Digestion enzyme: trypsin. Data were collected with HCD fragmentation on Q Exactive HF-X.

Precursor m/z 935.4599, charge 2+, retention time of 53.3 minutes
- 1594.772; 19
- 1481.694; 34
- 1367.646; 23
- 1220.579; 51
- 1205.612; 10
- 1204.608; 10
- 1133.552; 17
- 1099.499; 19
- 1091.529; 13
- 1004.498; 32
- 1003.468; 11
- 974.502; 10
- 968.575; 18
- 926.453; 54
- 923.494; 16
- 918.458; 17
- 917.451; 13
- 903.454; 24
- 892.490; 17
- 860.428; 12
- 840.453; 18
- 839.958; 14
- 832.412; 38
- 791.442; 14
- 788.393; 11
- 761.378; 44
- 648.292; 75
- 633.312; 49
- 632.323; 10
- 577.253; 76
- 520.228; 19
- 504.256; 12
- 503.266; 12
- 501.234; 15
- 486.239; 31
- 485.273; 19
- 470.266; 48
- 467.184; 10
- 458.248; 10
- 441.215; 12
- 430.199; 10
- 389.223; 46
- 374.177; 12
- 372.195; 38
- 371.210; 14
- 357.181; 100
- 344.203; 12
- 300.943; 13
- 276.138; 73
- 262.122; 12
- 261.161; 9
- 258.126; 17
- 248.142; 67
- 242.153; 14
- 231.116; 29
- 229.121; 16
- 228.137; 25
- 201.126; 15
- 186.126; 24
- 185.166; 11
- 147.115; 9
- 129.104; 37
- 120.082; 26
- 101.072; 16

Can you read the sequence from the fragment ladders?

Precursor record: m/z 935.4599 | charge 2+ | neutral mass 1868.905 Da.

y ions read from the C-terminal end; the starting point is water plus a proton (19.018):
y 520.228: +501.210 = an open gap
y 577.253: +57.025 = G
y 648.292: +71.039 = A
y 761.378: +113.086 = L/I
y 832.412: +71.034 = A
y 903.454: +71.042 = A
y 1004.498: +101.044 = T
y 1133.552: +129.054 = E
y 1220.579: +87.027 = S
y 1367.646: +147.067 = F
y 1481.694: +114.048 = N
y 1594.772: +113.078 = L/I
Spacing between the final y ion and MH+: 275.14 = possibly F + Q, or K + M(+15.99)

For the b series, read from the N-terminus and start from a proton (1.007):
b2 276.138: +275.131 = possibly F + Q, or K + M(+15.99)
b3 389.223: +113.085 = L/I
b4 503.266: +114.043 = N

These singly charged ions give only part of the sequence: <gap 275.131>LNFSETAALAG<gap 501.210>. L is written for L/I.

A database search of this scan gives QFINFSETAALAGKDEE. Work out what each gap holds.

275.131 = QF (calculated 275.127)
501.210 = KDEE (calculated 501.207)
The peptide's calculated mass is 1868.879 Da.

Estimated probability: 0.99
Annotation: 577.253 [y5], 648.292 [y6], 276.138 [b2], 248.142 [a2], 926.453 [precursor-18^2], 1220.579 [y12], 633.312 [b5-17], 389.223 [b3], 761.378 [y7], 372.195 [b3-17], 832.412 [y8], 1481.694 [y14], 1004.498 [y10], 486.239 [b4-17], 120.082 [immonium F], 228.137 [internal-IN], 903.454 [y9], 186.126 [internal-GK], 1367.646 [y13], 1594.772 [y15], 520.228 [y4], 258.126 [b2-18], 1133.552 [y11], 101.072 [a1], 371.210 [b3-18], 242.153 [internal-LAG], 1091.529 [b10-18], 262.122 [internal-NF], 503.266 [b4], 1205.612 [b11-17], 430.199 [internal-GKDE], 1204.608 [b11-18], 632.323 [b5-18], 261.161 [internal-FI]